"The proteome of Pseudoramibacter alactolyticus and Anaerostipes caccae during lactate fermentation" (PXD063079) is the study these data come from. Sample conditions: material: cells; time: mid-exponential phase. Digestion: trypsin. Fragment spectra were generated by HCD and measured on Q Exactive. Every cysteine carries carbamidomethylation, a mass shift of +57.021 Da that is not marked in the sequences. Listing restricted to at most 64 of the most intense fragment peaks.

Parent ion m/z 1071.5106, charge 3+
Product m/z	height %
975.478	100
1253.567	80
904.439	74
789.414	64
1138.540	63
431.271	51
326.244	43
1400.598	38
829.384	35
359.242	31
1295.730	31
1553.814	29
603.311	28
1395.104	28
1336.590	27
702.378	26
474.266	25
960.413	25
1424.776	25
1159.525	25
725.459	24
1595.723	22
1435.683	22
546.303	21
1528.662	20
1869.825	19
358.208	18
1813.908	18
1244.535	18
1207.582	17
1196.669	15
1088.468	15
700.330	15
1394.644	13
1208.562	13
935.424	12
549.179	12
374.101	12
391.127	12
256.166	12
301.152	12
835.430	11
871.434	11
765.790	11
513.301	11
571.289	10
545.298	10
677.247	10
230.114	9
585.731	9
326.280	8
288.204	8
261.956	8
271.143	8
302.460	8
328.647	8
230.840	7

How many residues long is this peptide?
28 residues in total.

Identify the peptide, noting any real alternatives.
VILVTQAPKDMVEEMQM(ox)DYADSVEDAIR (very strong, 98%)

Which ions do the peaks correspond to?
288.204 = y2 | 359.242 = y3 | 474.266 = y4 | 603.311 = y5 | 702.378 = y6 | 789.414 = y7 | 904.439 = y8 | 975.478 = y9 | 1138.540 = y10 | 1253.567 = y11 | 1400.598 = y12 | 1528.662 = y13 | 1244.535 = y21 2+ | 326.244 = b3 | 725.459 = b7 | 1196.669 = b11 | 1295.730 = b12 | 1424.776 = b13 | 1553.814 = b14 | 230.114 = internal-TQ | 301.152 = internal-TQA | 391.127 = internal-QM(ox)D | 571.289 = internal-PKDMV | 700.330 = internal-PKDMVE

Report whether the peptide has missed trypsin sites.
1 missed: after K9.

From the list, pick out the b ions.
b3, b7, b11, b12, b13 and b14.